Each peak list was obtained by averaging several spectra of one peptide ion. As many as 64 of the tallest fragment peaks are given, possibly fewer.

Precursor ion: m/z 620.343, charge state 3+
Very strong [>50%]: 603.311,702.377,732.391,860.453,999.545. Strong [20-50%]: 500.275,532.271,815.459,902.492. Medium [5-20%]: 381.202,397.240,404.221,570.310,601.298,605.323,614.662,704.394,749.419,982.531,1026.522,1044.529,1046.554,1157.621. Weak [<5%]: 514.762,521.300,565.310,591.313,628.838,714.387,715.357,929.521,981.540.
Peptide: KQQSFIQPSLVAQAASR, probability 99%
Mods: none; Calculated mass: 1858.0061 Da; Backbone bonds with an ion: 8 of 16; Protein: Inositol-tetrakisphosphate 1-kinase 1 (ITPK1, Q84Y01); Location: 29-45; Order taken from the database: K1-I6, A14-R17
Fragment matches:
397.240: int PSLV
404.221: y4
500.275: y10++
532.271: y5
570.310: b10-H2O++
601.298: b5-H2O
603.311: y6
614.662: prec-NH3+++
628.838: b11++
702.377: y7
704.394: a6
714.387: b6-H2O
715.357: b6-NH3
732.391: b6
815.459: y8
860.453: b7
902.492: y9
981.540: y10-H2O
982.531: y10-NH3
999.545: y10
1026.522: b9-H2O
1044.529: b9
1157.621: b10

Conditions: Derived from Zea mays. Ion dissociation was performed by CID.